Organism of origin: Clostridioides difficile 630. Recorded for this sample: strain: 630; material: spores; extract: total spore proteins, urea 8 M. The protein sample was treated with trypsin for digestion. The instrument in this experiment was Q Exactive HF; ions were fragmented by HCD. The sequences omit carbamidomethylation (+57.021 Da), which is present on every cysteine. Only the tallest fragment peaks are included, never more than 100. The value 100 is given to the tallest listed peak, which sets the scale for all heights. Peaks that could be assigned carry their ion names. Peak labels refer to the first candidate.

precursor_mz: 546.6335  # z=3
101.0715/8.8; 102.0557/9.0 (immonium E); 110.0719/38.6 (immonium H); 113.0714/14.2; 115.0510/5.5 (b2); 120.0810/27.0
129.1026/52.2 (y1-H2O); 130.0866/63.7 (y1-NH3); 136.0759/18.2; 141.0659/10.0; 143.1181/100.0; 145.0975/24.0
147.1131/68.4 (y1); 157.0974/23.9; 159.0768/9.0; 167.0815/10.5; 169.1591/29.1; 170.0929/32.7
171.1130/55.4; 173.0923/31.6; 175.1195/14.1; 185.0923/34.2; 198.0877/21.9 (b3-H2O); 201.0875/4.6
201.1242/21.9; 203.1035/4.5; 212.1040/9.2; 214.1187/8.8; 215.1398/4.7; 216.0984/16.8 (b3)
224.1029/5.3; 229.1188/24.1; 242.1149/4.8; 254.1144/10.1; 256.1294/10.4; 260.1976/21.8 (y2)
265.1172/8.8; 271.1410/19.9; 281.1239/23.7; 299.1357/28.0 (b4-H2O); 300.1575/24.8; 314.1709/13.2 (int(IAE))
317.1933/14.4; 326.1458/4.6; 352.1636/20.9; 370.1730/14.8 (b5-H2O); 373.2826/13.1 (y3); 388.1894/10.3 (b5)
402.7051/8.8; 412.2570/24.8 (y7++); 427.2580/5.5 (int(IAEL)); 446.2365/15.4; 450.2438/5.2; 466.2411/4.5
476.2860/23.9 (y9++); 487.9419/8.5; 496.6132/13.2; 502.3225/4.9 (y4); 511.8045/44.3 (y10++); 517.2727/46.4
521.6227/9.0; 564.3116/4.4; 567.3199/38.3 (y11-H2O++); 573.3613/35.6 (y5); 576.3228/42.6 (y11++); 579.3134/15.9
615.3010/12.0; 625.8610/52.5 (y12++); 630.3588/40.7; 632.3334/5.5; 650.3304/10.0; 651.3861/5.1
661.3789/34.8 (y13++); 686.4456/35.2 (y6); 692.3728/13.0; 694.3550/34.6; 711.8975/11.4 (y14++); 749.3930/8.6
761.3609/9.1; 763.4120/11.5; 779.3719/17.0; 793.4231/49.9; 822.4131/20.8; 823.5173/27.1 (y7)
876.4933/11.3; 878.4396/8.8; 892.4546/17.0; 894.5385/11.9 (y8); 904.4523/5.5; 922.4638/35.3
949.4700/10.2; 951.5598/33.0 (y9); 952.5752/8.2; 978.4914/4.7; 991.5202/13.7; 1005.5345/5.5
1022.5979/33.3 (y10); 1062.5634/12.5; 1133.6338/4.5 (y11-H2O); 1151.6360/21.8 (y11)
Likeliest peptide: GGTTAVEAGAHIAELIK - 0.99
Chemical formula: C71H120N20O24; Monoisotopic mass: 1636.8784 Da; Organism: Clostridioides difficile; Measured neutral mass: 1636.879 Da; Residues whose order the peaks leave open: none
Apparently also in the isolation window: GIEYLAEAAR/2 at m/z 546.79, with b2 171.11, y1 175.12, b3 300.16, y3 317.19, y4 446.24, y5 517.27, y6 630.36, y7 793.42, y8 922.46